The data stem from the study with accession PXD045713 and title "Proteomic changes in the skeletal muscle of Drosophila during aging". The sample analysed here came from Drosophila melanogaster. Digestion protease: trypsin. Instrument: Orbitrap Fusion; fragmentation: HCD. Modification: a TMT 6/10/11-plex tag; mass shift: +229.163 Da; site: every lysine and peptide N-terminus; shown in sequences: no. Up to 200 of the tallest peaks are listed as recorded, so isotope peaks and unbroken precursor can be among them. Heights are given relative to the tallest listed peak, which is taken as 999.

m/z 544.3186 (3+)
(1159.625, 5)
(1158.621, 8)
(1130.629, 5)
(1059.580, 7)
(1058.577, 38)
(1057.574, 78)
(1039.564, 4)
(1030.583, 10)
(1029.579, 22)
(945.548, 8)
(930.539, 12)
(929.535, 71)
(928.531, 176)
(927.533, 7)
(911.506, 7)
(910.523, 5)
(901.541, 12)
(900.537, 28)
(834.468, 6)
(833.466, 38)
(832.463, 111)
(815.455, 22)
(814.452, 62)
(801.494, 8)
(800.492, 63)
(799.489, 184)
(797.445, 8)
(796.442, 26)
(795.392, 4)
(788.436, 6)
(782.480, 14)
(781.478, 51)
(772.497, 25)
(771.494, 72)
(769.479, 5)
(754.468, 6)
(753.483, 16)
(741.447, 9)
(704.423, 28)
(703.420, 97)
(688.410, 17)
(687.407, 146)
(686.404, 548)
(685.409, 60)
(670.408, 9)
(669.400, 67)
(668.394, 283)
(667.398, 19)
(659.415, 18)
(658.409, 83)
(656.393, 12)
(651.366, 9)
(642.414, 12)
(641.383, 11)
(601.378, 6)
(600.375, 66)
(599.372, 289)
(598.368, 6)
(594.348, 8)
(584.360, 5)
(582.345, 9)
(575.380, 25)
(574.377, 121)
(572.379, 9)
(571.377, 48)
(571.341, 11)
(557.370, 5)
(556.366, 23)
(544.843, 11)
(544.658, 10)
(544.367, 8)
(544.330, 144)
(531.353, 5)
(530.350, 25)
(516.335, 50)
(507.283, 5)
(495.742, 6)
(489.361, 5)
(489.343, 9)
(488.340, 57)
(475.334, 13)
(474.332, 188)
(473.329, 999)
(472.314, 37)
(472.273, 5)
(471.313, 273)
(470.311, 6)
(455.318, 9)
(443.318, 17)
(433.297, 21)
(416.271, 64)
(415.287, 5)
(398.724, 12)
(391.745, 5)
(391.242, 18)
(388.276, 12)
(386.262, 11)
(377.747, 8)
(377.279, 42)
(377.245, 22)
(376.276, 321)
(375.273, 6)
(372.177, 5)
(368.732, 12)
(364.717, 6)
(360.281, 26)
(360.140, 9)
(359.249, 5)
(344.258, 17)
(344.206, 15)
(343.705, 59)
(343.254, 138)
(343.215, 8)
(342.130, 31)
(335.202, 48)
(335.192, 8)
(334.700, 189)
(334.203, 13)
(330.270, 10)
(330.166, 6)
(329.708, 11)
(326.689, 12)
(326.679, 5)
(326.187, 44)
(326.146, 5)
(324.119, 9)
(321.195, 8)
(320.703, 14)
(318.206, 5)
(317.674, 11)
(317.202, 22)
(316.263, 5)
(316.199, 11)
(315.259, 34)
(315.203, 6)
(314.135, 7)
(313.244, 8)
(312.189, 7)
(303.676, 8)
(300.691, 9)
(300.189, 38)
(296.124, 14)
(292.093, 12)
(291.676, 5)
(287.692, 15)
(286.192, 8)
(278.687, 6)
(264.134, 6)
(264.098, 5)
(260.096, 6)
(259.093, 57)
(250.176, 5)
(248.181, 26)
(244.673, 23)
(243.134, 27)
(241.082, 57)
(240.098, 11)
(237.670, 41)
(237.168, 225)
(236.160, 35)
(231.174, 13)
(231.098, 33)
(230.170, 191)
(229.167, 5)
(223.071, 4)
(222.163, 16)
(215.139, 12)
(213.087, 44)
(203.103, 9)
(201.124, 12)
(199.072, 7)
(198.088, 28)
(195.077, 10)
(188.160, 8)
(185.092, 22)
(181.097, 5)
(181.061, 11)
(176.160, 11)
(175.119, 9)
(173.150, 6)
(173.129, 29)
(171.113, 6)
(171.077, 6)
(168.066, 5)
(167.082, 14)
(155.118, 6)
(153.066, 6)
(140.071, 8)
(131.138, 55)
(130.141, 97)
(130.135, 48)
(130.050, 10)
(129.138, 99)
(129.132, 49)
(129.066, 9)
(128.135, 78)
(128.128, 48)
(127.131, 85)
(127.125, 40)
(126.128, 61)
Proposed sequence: LQQSIEETPK
Reliability: 99%
Modified residues: only the fixed ones
Theoretical neutral mass: 1629.9343 Da
Share of listed intensity explained: 80%
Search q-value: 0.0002
Observed mass: 1629.934 Da
Order taken from the database: none
Peak identities: tag reporter (126.128), tag reporter (127.125), tag reporter (127.131), tag reporter (128.128), tag reporter (128.135), tag reporter (129.132), tag reporter (129.138), tag reporter (130.135), tag reporter (130.141), tag reporter (131.138), SI-28 internal (173.129), SI internal (201.124), ET-28 internal (203.103), ET-18 internal (213.087), IE-28 internal (215.139), whole tag (230.170), ET internal (231.098), whole tag iso1 (231.174), y2^2 (237.168), y2^2 iso1 (237.670), EE-18 internal (241.082), IE internal (243.134), EE internal (259.093), EE internal iso1 (260.096), y3-18^2 (278.687), y3^2 (287.692), a1 (315.259), a1 iso1 (316.263), SIE internal (330.166), EET-18 internal (342.130), b1 (343.254), b1 iso1 (344.258), y1-17 (359.249), EET internal (360.140), IEE internal (372.177), y1 (376.276), y1 iso1 (377.279), a2 (443.318), y2-18 (455.318), b2 (471.313), b2 iso1 (472.314), y2 (473.329), y2 iso1 (474.332), y2 iso2 (475.334), y3-18 (556.366), y3-18 iso1 (557.370), a3 (571.377), a3 iso1 (572.379), y3 (574.377), y3 iso1 (575.380), b3-17 (582.345), b3 (599.372), b3 iso1 (600.375), b3 iso2 (601.378), a4 (658.409), a4 iso1 (659.415), b4-18 (668.394), b4-18 iso1 (669.400), b4-18 iso2 (670.408), y4-18 (685.409), b4 (686.404), b4 iso1 (687.407), b4 iso2 (688.410), y4 (703.420), y4 iso1 (704.423), a5 (771.494), a5 iso1 (772.497), b5-18 (781.478), b5-18 iso1 (782.480), b5 (799.489), b5 iso1 (800.492), b5 iso2 (801.494), y5-18 (814.452), y5-18 iso1 (815.455), y5 (832.463), y5 iso1 (833.466), y5 iso2 (834.468), a6 (900.537), a6 iso1 (901.541), b6-18 (910.523), b6-17 (911.506), y6-18 (927.533), b6 (928.531), b6 iso1 (929.535), b6 iso2 (930.539), y6 (945.548), a7 (1029.579), a7 iso1 (1030.583), b7-18 (1039.564), b7 (1057.574), b7 iso1 (1058.577), b7 iso2 (1059.580), a8 (1130.629), b8 (1158.621), b8 iso1 (1159.625)